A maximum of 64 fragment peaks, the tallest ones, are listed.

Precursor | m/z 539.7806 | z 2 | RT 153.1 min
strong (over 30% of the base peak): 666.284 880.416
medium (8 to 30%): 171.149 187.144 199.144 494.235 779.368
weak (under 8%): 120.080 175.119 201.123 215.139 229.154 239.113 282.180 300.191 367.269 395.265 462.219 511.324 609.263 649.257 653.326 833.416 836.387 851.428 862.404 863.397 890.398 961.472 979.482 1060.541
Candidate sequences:
- VVTIGDGFDR: 0.99
Calculated monoisotopic mass: 1077.5455 Da
Matched intensity: 94%
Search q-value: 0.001
Species: Schaalia odontolytica
Annotation:
- immonium F, 120.080
- a2, 171.149
- y1, 175.119
- internal-TI-CO, 187.144
- b2, 199.144
- internal-VT, 201.123
- internal-TI, 215.139
- b3-H2O, 282.180
- b3, 300.191
- b4-H2O, 395.265
- y4, 494.235
- y5, 609.263
- y6-NH3, 649.257
- y6, 666.284
- y7, 779.368
- y8-H2O, 862.404
- y8-NH3, 863.397
- y8, 880.416
- y9-H2O, 961.472
- y9, 979.482

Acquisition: The biological source of the sample is Schaalia odontolytica. Experimental condition: material: cell wall; medium: brain heart infusion (BHI) broth; time: 24 h growth; extract: mutanolysin-released cell wall proteins. Cleavage enzyme: trypsin. The spectra were recorded on Orbitrap Fusion.